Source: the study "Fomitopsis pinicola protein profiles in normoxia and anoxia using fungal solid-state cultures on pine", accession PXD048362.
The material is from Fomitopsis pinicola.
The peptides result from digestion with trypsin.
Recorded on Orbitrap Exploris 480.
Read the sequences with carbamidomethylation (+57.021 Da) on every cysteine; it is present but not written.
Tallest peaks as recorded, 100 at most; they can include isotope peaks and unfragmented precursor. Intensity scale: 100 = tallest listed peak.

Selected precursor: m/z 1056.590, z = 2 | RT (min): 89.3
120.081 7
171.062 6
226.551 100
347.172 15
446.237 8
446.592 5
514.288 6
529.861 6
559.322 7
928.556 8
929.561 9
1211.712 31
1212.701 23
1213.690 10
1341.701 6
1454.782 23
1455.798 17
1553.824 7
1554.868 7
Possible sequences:
1. FAQVLVNEPSVPETISILR, 0.90
PTMs: none
Molecular formula: C96H158N24O29
Intensity explained: 38%
Measured neutral mass: 2111.165 Da
Peak labels: 1211.712 is y11; 1454.782 is y13; 347.172 is b3; 929.561 is y8 iso1; 928.556 is y8; 446.237 is b4; 1553.824 is y14; 559.322 is b5; 120.081 is F immonium